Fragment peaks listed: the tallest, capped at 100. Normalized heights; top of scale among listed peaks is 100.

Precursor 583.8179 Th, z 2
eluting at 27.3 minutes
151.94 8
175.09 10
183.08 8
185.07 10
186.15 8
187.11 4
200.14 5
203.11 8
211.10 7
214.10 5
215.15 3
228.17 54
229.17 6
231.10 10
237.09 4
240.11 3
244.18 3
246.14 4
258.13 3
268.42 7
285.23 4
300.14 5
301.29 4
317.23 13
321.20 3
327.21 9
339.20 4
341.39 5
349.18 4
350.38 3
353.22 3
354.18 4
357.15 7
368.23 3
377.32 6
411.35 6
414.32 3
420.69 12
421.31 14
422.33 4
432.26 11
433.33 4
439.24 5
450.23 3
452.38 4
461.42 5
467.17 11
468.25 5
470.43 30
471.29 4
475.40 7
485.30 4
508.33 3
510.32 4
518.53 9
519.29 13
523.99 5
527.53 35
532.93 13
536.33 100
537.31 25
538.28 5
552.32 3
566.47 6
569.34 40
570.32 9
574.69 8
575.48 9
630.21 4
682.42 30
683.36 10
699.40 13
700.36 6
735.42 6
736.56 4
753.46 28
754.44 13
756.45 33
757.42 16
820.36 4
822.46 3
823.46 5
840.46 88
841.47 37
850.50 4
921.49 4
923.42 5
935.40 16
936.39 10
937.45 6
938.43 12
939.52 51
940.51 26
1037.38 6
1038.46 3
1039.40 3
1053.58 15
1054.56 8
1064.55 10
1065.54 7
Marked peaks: 175.09 [y1+], 246.14 [y2+], 317.23 [y3+], 432.26 [y4+], 569.34 [y5+], 682.42 [y6+], 753.46 [y7+], 840.46 [y8+], 420.69 [y8++], 939.52 [y9+], 470.43 [y9++], 1053.58 [y10+], 527.53 [y10++], 228.17 [b2+], 327.21 [b3+], 485.30 [b5+], 850.50 [b8+], 552.32 [y5-NH3+], 823.46 [y8-NH3+], 211.10 [b2-NH3+], 200.14 [a2+], 574.69 [prec-H2O++], 433.33 [y4+ isotope], 570.32 [y5+ isotope], 683.36 [y6+ isotope], 754.44 [y7+ isotope], 841.47 [y8+ isotope], 940.51 [y9+ isotope], 1054.56 [y10+ isotope]
Sequences that fit: {"INVSALHDAAR": "99%"}
Mods: none; Calculated mass: 1165.6204 Da; Error: +0.8 ppm; Matched intensity: 50%; Order taken from the database: none

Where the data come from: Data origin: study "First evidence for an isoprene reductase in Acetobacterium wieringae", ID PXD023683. The digesting enzyme was trypsin. The mass spectrometer used was Orbitrap Fusion Lumos, with HCD as the fragmentation method. Fragment masses are of low resolution, good to about 0.5 m/z.